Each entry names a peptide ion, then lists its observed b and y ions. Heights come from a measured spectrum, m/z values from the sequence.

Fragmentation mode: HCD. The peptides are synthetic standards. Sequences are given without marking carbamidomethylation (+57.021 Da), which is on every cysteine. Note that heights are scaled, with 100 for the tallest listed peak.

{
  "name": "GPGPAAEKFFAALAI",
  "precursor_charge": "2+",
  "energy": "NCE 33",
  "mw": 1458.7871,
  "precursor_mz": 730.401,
  "data": [[132.102,42,"y1"],[155.081,30,"b2"],[203.139,100,"y2"],[212.103,20,"b3"],[309.156,9,"b4"],[316.223,11,"y3"],[380.193,35,"b5"],[387.260,2,"y4"],[428.222,3,"b9^2"],[451.230,39,"b6"],[501.756,9,"b10^2"],[537.274,27,"b11^2"],[572.793,58,"b12^2"],[580.273,33,"b7"],[629.335,16,"b13^2"],[664.854,6,"b14^2"],[708.367,20,"b8"],[855.436,18,"b9"],[880.529,3,"y8"],[1002.504,19,"b10"],[1009.572,4,"y9"],[1073.542,34,"b11"],[1144.579,96,"b12"],[1248.699,2,"y12"],[1257.663,31,"b13"],[1305.720,4,"y13"],[1328.700,9,"b14"]]
}

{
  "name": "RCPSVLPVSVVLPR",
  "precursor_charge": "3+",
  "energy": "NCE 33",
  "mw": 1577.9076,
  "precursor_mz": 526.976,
  "data": [[175.119,3,"y1"],[251.116,2,"b4^2"],[272.172,9,"y2"],[300.650,2,"b5^2"],[317.139,2,"b2"],[357.192,8,"b6^2"],[385.256,14,"y3"],[405.718,9,"b7^2"],[433.777,17,"y8^2"],[484.324,41,"y4"],[498.768,1,"b9^2"],[501.224,9,"b4"],[583.393,17,"y5"],[600.292,80,"b5"],[670.425,93,"y6"],[713.376,100,"b6"],[769.493,20,"y7"],[866.546,54,"y8"],[909.497,4,"b8"],[996.530,3,"b9"]]
}

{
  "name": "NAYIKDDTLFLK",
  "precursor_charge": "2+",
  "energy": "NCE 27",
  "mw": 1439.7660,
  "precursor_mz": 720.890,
  "data": [[147.113,30,"y1"],[186.087,40,"b2"],[260.197,32,"y2"],[349.151,100,"b3"],[407.265,19,"y3"],[461.219,1,"b8^2"],[462.235,15,"b4"],[490.277,13,"y8^2"],[517.761,3,"b9^2"],[520.349,4,"y4"],[546.819,11,"y9^2"],[590.330,2,"b5"],[591.295,4,"b10^2"],[621.397,18,"y5"],[628.350,82,"y10^2"],[663.869,28,"y11^2"],[705.357,7,"b6"],[736.424,11,"y6"],[820.384,10,"b7"],[851.451,42,"y7"],[921.431,8,"b8"],[979.546,80,"y8"],[1034.515,19,"b9"],[1092.630,55,"y9"],[1181.584,17,"b10"],[1255.693,23,"y10"],[1294.668,8,"b11"]]
}

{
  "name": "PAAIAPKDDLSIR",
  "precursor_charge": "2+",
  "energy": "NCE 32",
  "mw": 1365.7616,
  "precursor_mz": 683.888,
  "data": [[169.097,22,"b2"],[175.119,11,"y1"],[240.134,65,"b3"],[353.218,20,"b4"],[424.255,9,"b5"],[472.264,11,"y8^2"],[488.319,9,"y4"],[507.783,8,"y9^2"],[599.843,13,"y11^2"],[603.346,8,"y5"],[635.362,9,"y12^2"],[718.373,6,"y6"],[846.468,6,"y7"],[943.521,100,"y8"],[1014.558,59,"y9"],[1127.642,8,"y10"]]
}

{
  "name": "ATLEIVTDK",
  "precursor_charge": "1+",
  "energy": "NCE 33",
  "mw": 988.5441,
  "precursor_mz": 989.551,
  "data": [[147.113,17,"y1"],[173.092,6,"b2"],[262.140,14,"y2"],[286.176,12,"b3"],[363.187,46,"y3"],[415.219,100,"b4"],[462.256,44,"y4"],[528.303,30,"b5"],[575.340,21,"y5"],[627.371,7,"b6"],[704.383,10,"y6"],[817.467,5,"y7"]]
}

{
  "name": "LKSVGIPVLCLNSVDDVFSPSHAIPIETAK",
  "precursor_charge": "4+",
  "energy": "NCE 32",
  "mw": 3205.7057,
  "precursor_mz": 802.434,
  "data": [[147.113,10,"y1"],[218.150,10,"y2"],[242.186,12,"b2"],[319.198,22,"y3"],[329.218,13,"b3"],[348.226,11,"b7^2"],[397.760,4,"b8^2"],[428.287,3,"b4"],[448.240,11,"y4"],[454.302,4,"b9^2"],[485.308,22,"b5"],[490.282,8,"y9^2"],[533.798,3,"y10^2"],[534.318,3,"b10^2"],[561.324,3,"y5"],[582.325,25,"y11^2"],[598.392,69,"b6"],[625.841,21,"y12^2"],[658.377,100,"y6"],[691.397,3,"b13^2"],[695.445,4,"b7"],[699.375,23,"y13^2"],[748.909,17,"y14^2"],[767.379,3,"y21^3"],[771.461,15,"y7"],[794.513,39,"b8"],[798.445,3,"b15^2"],[806.422,22,"y15^2"],[842.498,15,"y8"],[855.958,2,"b16^2"],[863.936,60,"y16^2"],[870.448,16,"y24^3"],[907.598,25,"b9"],[913.470,25,"y17^2"],[956.986,28,"y18^2"],[979.557,6,"y9"],[1014.008,34,"y19^2"],[1066.589,5,"y10"],[1067.628,20,"b10"],[1070.550,17,"y20^2"],[1071.069,15,"b20^2"],[1150.565,10,"y21^2"],[1163.642,38,"y11"],[1180.712,5,"b11"],[1207.107,6,"y22^2"],[1250.674,20,"y12"],[1305.168,2,"y24^2"],[1397.742,13,"y13"],[1496.811,2,"y14"],[1726.865,3,"y16"]]
}

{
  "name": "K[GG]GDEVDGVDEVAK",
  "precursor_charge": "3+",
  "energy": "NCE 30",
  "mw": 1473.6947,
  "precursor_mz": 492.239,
  "data": [[147.113,17,"y1"],[218.150,14,"y2"],[272.622,3,"b4^2"],[300.167,4,"b2"],[317.218,11,"y3"],[330.682,5,"y6^2"],[415.194,16,"b3"],[416.706,8,"y8^2"],[446.261,12,"y4"],[544.236,100,"b4"],[561.288,79,"y5"],[643.305,35,"b5"],[660.356,24,"y6"],[717.378,26,"y7"],[815.353,19,"b7"],[832.405,86,"y8"]]
}

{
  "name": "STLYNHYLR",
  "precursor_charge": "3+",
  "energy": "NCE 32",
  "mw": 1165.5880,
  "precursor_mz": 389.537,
  "data": [[175.119,50,"y1"],[189.087,29,"b2"],[288.203,36,"y2"],[294.666,69,"y4^2"],[351.688,47,"y5^2"],[433.219,67,"y6^2"],[451.266,91,"y3"],[489.761,31,"y7^2"],[540.285,3,"y8^2"],[588.325,83,"y4"],[702.368,100,"y5"],[865.432,52,"y6"],[978.516,1,"y7"]]
}

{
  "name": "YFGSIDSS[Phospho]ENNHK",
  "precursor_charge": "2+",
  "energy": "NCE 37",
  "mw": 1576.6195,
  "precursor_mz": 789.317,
  "data": [[147.113,58,"y1"],[284.172,40,"y2"],[311.139,100,"b2"],[368.160,37,"b3"],[398.215,32,"y3"],[512.258,39,"y4"],[641.300,29,"y5"]]
}

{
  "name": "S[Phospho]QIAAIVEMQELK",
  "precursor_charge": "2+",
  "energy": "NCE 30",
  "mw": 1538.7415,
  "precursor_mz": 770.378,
  "data": [[147.113,6,"y1"],[260.197,7,"y2"],[296.064,25,"b2"],[389.239,5,"y3"],[409.148,39,"b3"],[480.185,11,"b4"],[517.298,7,"y4"],[551.223,6,"b5"],[648.339,15,"y5"],[664.307,2,"b6"],[777.381,30,"y6"],[876.450,69,"y7"],[989.534,55,"y8"],[1060.571,68,"y9"],[1131.608,100,"y10"],[1244.692,16,"y11"]]
}